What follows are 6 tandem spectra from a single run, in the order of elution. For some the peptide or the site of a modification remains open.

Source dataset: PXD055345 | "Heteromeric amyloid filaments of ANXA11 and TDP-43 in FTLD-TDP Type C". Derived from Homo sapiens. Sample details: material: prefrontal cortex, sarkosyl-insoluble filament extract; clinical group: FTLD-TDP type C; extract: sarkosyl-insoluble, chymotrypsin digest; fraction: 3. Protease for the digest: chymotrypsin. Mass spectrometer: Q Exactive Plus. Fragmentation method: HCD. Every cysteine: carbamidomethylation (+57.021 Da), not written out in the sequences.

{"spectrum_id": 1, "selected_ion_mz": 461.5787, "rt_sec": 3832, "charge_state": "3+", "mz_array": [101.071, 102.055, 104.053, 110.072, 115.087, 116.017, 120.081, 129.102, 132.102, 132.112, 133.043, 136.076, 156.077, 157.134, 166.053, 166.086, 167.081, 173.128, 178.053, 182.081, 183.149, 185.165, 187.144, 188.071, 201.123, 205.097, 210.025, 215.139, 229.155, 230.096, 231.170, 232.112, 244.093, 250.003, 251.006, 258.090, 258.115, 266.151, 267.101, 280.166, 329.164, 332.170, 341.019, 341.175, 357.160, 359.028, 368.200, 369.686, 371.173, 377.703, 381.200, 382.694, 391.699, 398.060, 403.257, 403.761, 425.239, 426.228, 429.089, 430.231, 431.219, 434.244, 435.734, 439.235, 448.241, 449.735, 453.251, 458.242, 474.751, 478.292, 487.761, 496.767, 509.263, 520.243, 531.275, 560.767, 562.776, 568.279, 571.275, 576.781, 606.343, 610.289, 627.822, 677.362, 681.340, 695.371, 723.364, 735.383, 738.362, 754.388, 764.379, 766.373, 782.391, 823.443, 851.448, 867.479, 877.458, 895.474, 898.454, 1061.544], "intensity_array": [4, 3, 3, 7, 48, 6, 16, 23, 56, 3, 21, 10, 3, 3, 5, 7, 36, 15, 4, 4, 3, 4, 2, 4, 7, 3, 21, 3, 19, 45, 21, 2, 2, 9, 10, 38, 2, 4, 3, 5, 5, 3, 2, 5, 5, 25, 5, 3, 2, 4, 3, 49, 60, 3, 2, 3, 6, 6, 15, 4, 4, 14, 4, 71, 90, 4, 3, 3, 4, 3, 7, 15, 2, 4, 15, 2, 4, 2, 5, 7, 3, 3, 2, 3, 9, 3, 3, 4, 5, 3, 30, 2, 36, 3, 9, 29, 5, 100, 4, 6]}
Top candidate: SHRGATATLPCVL, probability 99%
Mods: only the fixed ones | Chemical formula: C58H99N19O18S | Monoisotopic mass: 1381.7136 Da | Backbone bonds with an ion: 8 of 12 | Precursor neutral mass: 1381.714 Da | Cleavage: one end was not made by the enzyme
Peak assignments: 895.474 = b9 | 448.241 = b9 2+ | 439.235 = b9-H2O 2+ | 391.699 = b8 2+ | 132.102 = y1 | 382.694 = b8-H2O 2+ | 230.096 = internal PC-CO | 258.090 = internal PC | 782.391 = b8 | 764.379 = b8-H2O | 867.479 = a9 | 133.043 = immonium C(cam) | 231.170 = y2 | 496.767 = b10 2+ | 681.340 = b7 | 110.072 = immonium H | 576.781 = b11 2+ | 487.761 = b10-H2O 2+ | 357.160 = internal PCV | 341.175 = b7 2+ | 877.458 = b9-H2O | 381.200 = b3 | 332.170 = b7-H2O 2+ | 215.139 = internal TL | 509.263 = b5 | 371.173 = internal LPC | 187.144 = internal TL-CO

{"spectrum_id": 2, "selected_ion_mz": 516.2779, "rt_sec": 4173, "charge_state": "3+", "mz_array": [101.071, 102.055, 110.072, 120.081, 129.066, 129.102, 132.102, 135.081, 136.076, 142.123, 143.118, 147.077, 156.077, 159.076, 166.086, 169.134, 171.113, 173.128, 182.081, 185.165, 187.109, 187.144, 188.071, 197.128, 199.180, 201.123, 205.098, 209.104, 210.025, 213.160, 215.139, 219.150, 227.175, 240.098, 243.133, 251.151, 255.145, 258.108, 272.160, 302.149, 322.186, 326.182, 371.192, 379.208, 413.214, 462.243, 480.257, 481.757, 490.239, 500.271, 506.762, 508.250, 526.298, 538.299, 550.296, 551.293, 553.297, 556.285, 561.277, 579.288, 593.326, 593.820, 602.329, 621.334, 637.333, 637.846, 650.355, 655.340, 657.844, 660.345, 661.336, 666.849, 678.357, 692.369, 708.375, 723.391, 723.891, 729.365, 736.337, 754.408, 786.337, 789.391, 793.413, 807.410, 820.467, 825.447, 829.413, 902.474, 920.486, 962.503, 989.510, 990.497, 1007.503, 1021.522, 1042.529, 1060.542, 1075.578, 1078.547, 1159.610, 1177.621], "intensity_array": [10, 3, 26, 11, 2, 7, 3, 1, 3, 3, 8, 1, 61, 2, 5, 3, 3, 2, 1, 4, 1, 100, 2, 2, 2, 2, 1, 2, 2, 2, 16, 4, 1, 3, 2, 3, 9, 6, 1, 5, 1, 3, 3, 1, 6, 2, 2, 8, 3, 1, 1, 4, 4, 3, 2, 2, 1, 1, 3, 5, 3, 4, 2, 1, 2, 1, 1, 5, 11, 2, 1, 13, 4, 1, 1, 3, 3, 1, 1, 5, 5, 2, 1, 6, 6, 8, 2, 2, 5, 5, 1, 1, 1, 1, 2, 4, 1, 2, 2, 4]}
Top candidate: TLEQLHAVEISAVH, probability 99%
Mods: none | Chemical formula: C68H111N19O22 | Monoisotopic mass: 1545.8151 Da | Backbone bonds with an ion: 13 of 13 | Precursor neutral mass: 1545.812 Da | Cleavage: one end was not made by the enzyme
Peak assignments: 187.144 = a2 | 156.077 = y1 | 110.072 = immonium H | 215.139 = b2 | 666.849 = y12 2+ | 657.844 = y12-H2O 2+ | 101.071 = immonium Q | 255.145 = y2 | 481.757 = y9 2+ | 143.118 = internal AV-CO | 825.447 = y8 | 413.214 = y4 | 258.108 = internal EQ | 655.340 = y6 | 754.408 = y7 | 962.503 = y9 | 508.250 = internal EQLH | 526.298 = y5 | 593.820 = y11-NH3 2+ | 723.891 = y13 2+ M+1 | 723.391 = y13 2+ | 326.182 = y3 | 240.098 = internal EQ-H2O | 538.299 = y10 2+ | 593.326 = y11-H2O 2+ | 102.055 = immonium E | 171.113 = internal AV | 371.192 = internal LEQ | 251.151 = internal LH | 197.128 = b2-H2O | 209.104 = internal HA | 602.329 = y11 2+ | 243.133 = internal LE | 159.076 = internal SA | 637.333 = y6-H2O | 173.128 = internal IS-CO | 201.123 = internal IS | 379.208 = internal QLH | 637.846 = b12-H2O 2+ | 793.413 = b7 | 1021.522 = b9 | 322.186 = internal LHA | 272.160 = internal ISA

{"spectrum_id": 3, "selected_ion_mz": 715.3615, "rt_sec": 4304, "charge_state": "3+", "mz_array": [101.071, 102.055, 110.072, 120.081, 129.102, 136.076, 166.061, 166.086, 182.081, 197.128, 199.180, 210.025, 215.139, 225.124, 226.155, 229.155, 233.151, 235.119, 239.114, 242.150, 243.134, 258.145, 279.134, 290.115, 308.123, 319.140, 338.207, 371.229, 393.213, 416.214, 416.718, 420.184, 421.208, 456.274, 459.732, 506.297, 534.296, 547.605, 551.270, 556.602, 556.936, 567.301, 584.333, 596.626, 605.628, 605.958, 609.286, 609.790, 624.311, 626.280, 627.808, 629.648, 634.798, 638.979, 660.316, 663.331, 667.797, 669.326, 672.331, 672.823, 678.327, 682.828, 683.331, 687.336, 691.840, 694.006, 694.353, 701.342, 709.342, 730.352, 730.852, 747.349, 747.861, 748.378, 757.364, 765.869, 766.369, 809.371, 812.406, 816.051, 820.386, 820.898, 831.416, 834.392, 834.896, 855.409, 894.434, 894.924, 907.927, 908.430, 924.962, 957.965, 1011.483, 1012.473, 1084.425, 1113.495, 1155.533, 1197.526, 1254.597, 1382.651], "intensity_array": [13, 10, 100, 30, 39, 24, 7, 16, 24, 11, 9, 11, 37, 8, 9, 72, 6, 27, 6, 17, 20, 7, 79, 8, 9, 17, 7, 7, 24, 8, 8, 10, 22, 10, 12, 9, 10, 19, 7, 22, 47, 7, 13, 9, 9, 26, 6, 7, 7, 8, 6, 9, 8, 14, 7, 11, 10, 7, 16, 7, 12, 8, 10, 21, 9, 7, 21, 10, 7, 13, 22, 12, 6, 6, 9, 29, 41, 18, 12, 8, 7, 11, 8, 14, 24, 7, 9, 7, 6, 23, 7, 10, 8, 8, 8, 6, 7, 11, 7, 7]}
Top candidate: RAISHEHSPSDLEAHFVPL as its M+2 isotope, probability 99%
Mods: none | Chemical formula: C95H144N28O29 | Monoisotopic mass: 2141.0654 Da | Backbone bonds with an ion: 10 of 18 | Precursor neutral mass: 2143.063 Da (M+2 peak)
Peak assignments: 110.072 = immonium H | 229.155 = y2 | 766.369 = b14 2+ M+1 | 120.081 = immonium F | 765.869 = b14 2+ | 834.896 = b15 2+ M+1 | 908.430 = b16 2+ M+1 | 730.852 = b13 2+ M+1 | 694.353 = b6 | 834.392 = b15 2+ | 638.979 = y17 3+ | 730.352 = b13 2+ | 459.732 = b8 2+ | 102.055 = immonium E | 957.965 = y17 2+ | 757.364 = b14-NH3 2+ | 831.416 = b7 | 416.718 = b7 2+ M+1 | 416.214 = b7 2+ | 609.790 = b11 2+ M+1 | 907.927 = b16 2+ | 609.286 = b11 2+

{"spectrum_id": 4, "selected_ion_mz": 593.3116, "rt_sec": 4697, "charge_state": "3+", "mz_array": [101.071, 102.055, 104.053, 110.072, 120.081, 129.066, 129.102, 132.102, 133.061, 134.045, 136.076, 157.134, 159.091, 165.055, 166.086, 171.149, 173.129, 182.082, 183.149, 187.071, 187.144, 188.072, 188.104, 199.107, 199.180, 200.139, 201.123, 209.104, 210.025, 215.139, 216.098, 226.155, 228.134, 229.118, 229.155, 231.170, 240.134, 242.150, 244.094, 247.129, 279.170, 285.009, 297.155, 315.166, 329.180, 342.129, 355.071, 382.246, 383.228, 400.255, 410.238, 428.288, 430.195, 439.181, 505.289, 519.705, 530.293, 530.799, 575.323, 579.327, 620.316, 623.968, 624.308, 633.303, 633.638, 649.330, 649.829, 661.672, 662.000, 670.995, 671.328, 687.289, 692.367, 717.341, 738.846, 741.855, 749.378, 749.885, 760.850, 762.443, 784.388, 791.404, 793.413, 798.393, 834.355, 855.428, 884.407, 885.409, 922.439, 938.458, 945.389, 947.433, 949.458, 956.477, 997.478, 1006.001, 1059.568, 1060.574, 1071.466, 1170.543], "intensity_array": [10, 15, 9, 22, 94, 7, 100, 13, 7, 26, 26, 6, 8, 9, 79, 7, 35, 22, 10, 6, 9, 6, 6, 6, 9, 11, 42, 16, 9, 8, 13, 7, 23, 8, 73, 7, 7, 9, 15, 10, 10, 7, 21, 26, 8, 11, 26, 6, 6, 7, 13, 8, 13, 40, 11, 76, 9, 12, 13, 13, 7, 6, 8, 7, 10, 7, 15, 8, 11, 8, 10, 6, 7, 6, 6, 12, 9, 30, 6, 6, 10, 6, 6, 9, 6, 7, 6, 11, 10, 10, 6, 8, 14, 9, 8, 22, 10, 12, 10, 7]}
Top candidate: TVKVGEPKGYPPEDIF as its M+2 isotope, probability 60%
Precursor neutral mass: 1776.913 Da (M+2 peak)
Peak assignments: 120.081 = immonium F | 166.086 = y1 | 201.123 = b2 | 439.181 = internal PPED | 173.129 = a2 | 749.885 = b14 2+ M+1 | 136.076 = immonium Y | 102.055 = immonium E | 1060.574 = b10 M+1 | 530.799 = b10 2+ M+1 | 342.129 = internal PED | 279.170 = y2 | 1059.568 = b10 | 749.378 = b14 2+ | 530.293 = b10 2+ | 428.288 = b4 | 717.341 = y6

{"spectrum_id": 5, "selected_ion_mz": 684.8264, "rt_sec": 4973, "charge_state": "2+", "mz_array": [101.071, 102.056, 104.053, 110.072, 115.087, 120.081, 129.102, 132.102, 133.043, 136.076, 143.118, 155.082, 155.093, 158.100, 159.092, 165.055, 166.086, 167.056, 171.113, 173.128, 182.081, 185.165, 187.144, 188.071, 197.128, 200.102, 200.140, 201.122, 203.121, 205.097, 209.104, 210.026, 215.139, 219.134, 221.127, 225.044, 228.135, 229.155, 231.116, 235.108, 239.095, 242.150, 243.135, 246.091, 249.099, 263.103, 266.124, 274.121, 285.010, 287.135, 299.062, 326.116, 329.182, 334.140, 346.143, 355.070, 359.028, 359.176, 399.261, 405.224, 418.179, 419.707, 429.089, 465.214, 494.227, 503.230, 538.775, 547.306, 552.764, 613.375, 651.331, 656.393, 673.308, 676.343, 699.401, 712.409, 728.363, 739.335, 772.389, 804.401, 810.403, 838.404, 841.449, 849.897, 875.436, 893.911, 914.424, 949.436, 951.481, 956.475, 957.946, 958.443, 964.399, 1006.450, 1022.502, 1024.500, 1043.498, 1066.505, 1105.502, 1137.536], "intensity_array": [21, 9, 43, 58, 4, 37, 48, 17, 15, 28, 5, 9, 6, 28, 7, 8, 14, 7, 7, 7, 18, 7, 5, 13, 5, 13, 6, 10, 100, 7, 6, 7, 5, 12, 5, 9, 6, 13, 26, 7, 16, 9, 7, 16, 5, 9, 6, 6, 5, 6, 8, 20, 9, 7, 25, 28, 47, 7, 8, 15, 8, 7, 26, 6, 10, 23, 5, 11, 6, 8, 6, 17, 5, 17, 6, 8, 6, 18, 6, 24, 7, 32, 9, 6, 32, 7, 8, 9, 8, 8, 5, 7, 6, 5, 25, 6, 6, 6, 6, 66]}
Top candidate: MVDFAQERQML as its M+1 isotope, probability 99%
Mods: none | Chemical formula: C58H94N16O18S2 | Monoisotopic mass: 1366.6373 Da | Backbone bonds with an ion: 8 of 10 | Precursor neutral mass: 1367.638 Da (M+1 peak)
Peak assignments: 203.121 = a2 | 1137.536 = y9 | 104.053 = immonium M | 120.081 = immonium F | 875.436 = y7 | 231.116 = b2 | 346.143 = b3 | 1022.502 = y8 | 804.401 = y6 | 101.071 = immonium Q | 132.102 = y1 | 676.343 = y5 | 547.306 = y4 | 102.056 = immonium E | 334.140 = internal DFA | 1105.502 = b9

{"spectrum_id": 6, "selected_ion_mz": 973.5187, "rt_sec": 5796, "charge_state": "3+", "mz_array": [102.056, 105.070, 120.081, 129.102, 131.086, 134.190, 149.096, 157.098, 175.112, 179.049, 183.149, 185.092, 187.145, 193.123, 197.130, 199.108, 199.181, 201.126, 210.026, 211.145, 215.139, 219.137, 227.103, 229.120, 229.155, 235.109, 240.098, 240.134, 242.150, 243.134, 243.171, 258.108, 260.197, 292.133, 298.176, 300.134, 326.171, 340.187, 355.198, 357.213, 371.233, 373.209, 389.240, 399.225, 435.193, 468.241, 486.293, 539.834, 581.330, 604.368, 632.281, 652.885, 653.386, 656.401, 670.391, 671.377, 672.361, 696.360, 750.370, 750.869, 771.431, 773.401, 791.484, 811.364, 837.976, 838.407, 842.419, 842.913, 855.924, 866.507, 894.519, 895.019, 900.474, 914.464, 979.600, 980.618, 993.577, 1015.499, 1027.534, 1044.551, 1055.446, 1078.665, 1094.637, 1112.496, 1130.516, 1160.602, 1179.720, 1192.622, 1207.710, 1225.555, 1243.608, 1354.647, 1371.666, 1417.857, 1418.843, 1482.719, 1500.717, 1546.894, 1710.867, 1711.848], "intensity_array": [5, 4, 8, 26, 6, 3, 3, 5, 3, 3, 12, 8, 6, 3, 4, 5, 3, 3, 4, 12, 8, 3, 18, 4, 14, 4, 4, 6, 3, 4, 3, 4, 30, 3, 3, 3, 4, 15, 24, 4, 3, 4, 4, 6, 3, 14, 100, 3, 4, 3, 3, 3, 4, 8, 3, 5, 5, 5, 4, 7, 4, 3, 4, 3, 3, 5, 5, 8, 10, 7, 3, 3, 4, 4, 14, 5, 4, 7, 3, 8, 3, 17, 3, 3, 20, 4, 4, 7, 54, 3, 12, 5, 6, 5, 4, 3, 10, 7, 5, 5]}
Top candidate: LTTTPRPVIVEPLEQLDDEDGLPEKL as its M+1 isotope, probability 99%
Mods: none | Chemical formula: C129H213N31O45 | Monoisotopic mass: 2916.5332 Da | Backbone bonds with an ion: 18 of 25 | Precursor neutral mass: 2917.534 Da (M+1 peak)
Peak assignments: 486.293 = y4 | 1207.710 = b11 | 260.197 = y2 | 355.198 = internal PEK | 1130.516 = y10 | 227.103 = internal EP | 1078.665 = b10 | 340.187 = internal EPL | 979.600 = b9 | 1243.608 = y11 | 183.149 = internal PL-CO | 211.145 = internal PL | 1500.717 = y13 | 855.924 = y15 2+ | 656.401 = y6 | 215.139 = b2 | 866.507 = b8 | 1015.499 = y9 | 750.869 = y13 2+ | 1546.894 = b14 | 399.225 = b4-H2O | 1371.666 = y12 | 187.145 = a2 | 199.108 = internal TP | 1417.857 = b13 | 1354.647 = y12-NH3 | 102.056 = immonium E | 1710.867 = y15 | 696.360 = internal PLEQLD | 389.240 = y3 | 197.130 = b2-H2O | 900.474 = y8 | 240.098 = internal EQ-H2O | 1179.720 = a11 | 326.171 = internal VEP | 243.134 = internal LE | 581.330 = internal PLEQL | 771.431 = y7 | 229.120 = internal VE | 258.108 = internal EQ | 653.386 = b12 2+ M+1 | 895.019 = b16 2+ M+1 | 371.233 = y3-H2O | 652.885 = b12 2+ | 242.150 = internal QL | 670.391 = b6 | 243.171 = y2-NH3 | 539.834 = b10 2+ | 298.176 = b3-H2O | 1482.719 = y13-H2O | 837.976 = b15 2+ | 894.519 = b16 2+